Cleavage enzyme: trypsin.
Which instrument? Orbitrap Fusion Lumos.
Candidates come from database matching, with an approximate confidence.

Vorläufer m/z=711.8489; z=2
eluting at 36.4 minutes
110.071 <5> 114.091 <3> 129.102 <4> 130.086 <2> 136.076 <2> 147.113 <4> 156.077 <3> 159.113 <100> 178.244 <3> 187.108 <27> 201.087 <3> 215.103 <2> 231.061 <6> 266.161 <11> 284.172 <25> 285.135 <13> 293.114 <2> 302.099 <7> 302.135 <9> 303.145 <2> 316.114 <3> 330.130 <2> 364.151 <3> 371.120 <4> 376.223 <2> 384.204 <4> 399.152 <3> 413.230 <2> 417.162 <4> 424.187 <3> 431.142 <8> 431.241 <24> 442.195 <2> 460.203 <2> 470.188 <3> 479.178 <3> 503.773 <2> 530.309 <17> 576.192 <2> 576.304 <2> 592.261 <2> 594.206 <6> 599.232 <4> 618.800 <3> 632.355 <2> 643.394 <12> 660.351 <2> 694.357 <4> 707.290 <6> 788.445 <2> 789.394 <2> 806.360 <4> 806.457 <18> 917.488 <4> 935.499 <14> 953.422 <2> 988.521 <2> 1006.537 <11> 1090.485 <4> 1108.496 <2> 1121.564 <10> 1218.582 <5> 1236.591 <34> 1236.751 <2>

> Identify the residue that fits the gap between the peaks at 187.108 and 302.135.
The step is 115.027; aspartate (D) has residue mass 115.027 and matches it.

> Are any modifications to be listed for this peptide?
None.

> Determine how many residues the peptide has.
The peptide is 12 residues long.

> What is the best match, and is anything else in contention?
SVDDAEYIVFHK
Certainty: very strong
Other candidates: none close

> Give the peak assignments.
110.071 immonium H, 129.102 y1-H2O, 130.086 y1-NH3, 136.076 immonium Y, 147.113 y1, 159.113 a2, 187.108 b2, 201.087 internal AE, 215.103 internal VD, 231.061 internal DD, 266.161 y2-H2O, 284.172 y2, 285.135 internal FH, 293.114 internal EY, 302.099 internal DDA, 302.135 b3, 316.114 internal DAE, 330.130 internal VDD, 364.151 internal AEY, 376.223 internal YIV, 384.204 internal VFH, 399.152 b4-H2O, 413.230 y3-H2O, 417.162 b4, 431.142 internal DDAE, 431.241 y3, 470.188 b5-H2O, 479.178 internal DAEY, 503.773 y8++, 530.309 y4, 599.232 b6-H2O, 618.800 y10++, 643.394 y5, 806.457 y6, 917.488 y7-H2O, 935.499 y7, 988.521 y8-H2O, 1006.537 y8, 1121.564 y9, 1218.582 y10-H2O, 1236.591 y10

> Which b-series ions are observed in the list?
b2, b3 and b4.

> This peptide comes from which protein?
Xanthan lyase (CTM62_02075, A0A2D3L4Z5), residues 211 to 222.

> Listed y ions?
y1, y2, y3, y4, y5, y6, y7, y8, y9 and y10.